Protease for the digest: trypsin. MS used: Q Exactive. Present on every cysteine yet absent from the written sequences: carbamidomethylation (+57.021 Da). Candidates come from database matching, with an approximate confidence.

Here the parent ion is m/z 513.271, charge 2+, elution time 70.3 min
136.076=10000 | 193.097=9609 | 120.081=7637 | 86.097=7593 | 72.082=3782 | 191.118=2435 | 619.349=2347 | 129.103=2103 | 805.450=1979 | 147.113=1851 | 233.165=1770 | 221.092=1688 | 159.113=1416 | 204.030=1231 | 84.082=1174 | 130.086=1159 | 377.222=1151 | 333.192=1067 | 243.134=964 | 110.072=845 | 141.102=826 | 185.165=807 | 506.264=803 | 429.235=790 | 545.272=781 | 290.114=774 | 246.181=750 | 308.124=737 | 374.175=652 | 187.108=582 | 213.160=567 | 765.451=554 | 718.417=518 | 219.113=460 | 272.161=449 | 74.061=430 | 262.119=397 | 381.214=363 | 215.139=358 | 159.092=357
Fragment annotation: 147.113 -> y1 +K, 246.181 -> y2 +V, 377.222 -> y3 +M, 506.264 -> y4 +E, 619.349 -> y5 +L, 718.417 -> y6 +V, 805.450 -> y7 +S, 221.092 -> b2 +GY, 308.124 -> b3 +S, 129.103 -> y1-H2O, 130.086 -> y1-NH3, 290.114 -> b3-H2O, 193.097 -> a2, 159.113 -> int. SV-CO, 185.165 -> int. VL-CO, 187.108 -> int. SV, 213.160 -> int. VL, 215.139 -> int. LE-CO, 243.134 -> int. LE, 374.175 -> int. LEM, 429.235 -> int. SVLE, 72.082 -> V immonium, 84.082 -> K-NH3 immonium, 86.097 -> L/I immonium, 136.076 -> Y immonium
What it could be: {"GYSVLEMVK": 0.99}
Modified residues: none
Chemical formula: C46H76N10O14S
Bonds covered: 7 of 8
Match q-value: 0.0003
Residues whose order the peaks leave open: G1-Y2